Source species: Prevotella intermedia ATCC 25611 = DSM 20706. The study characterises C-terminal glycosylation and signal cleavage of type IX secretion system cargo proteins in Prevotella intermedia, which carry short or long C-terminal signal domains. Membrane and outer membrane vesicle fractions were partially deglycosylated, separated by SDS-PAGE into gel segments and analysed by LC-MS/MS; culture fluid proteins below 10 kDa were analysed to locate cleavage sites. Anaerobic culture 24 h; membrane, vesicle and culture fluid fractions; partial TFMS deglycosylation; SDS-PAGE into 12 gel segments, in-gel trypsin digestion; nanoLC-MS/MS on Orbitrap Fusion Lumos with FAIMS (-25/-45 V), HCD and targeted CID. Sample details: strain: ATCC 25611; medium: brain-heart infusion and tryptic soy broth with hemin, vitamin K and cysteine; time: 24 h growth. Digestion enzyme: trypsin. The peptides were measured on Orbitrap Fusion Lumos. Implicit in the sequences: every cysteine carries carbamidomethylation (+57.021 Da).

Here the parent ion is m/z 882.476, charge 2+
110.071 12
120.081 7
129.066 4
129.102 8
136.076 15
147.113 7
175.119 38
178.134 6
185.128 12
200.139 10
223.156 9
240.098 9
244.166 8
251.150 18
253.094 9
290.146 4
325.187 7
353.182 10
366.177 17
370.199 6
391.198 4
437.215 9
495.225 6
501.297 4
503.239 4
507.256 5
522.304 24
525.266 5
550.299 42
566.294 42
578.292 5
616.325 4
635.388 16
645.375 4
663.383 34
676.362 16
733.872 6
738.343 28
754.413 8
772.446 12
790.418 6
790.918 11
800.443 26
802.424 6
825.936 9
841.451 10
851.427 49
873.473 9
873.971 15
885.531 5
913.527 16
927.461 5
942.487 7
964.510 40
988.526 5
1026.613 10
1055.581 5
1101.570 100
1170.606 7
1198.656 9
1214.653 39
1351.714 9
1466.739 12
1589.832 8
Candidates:
1) LAIDHLHILGDIYDR [99%]
Protein match: Fructose-1,6-bisphosphatase class 3 (fbp, A0A2D3L4N5); Organism: Prevotella intermedia; Observed mass: 1762.937 Da; Residues the ladder does not order: G10-D11, I12-Y13
Marked peaks:
immonium H: 110.071
immonium Y: 136.076
y1: 175.119
b2: 185.128
internal HL-CO: 223.156
internal HL: 251.150
internal DH: 253.094
y2: 290.146
internal IDH: 366.177
internal AIDH: 437.215
internal HLHI: 501.297
internal DHLH: 503.239
a5: 522.304
b5: 550.299
y4: 566.294
a6: 635.388
b6-H2O: 645.375
b6: 663.383
y11++: 676.362
y12++: 733.872
y6: 738.343
a7: 772.446
y13++: 790.418
y13++ isotope: 790.918
b7: 800.443
y14++: 825.936
y7: 851.427
parent-H2O++: 873.473
parent-NH3++: 873.971
a8: 885.531
b8: 913.527
y8: 964.510
b9: 1026.613
y9: 1101.570
b11: 1198.656
y10: 1214.653
y11: 1351.714
y12: 1466.739
b14: 1589.832